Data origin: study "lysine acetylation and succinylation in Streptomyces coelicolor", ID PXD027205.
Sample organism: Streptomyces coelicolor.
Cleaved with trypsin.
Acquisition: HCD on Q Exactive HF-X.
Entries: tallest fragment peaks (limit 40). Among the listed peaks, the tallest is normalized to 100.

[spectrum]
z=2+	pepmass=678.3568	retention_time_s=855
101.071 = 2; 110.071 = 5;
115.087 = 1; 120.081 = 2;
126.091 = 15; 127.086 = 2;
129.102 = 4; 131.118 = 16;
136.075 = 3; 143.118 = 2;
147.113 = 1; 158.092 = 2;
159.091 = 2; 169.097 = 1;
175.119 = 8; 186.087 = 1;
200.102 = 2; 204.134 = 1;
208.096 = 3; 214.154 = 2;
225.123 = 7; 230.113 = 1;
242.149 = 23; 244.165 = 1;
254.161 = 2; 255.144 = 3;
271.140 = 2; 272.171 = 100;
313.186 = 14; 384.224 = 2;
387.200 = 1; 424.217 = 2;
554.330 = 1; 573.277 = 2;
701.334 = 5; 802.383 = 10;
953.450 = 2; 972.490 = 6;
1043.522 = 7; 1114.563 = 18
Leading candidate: LQAAK[+42.0106]TQWDPR
Posterior probability: 99%
Lower-ranked matches: none in contention
Chemical formula: C60H94N18O18 | Theoretical neutral mass: 1354.6993 Da | Backbone bonds with an ion: 9 of 10 | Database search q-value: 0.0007 | Taxon: Streptomyces coelicolor | Residues the ladder does not order: L1-Q2
Peak identities:
175.119,y1
272.171,y2
387.200,y3
573.277,y4
701.334,y5
802.383,y6
972.490,y7
1043.522,y8
1114.563,y9
242.149,b2
313.186,b3
384.224,b4
554.330,b5
158.092,y1-NH3
254.161,y2-H2O
255.144,y2-NH3
225.123,b2-NH3
214.154,a2
200.102,int(QA)
230.113,int(TQ)
271.140,int(QAA)
101.071,immonium Q
126.091,immonium K(ac)-NH3
143.118,immonium K(ac)
159.091,immonium W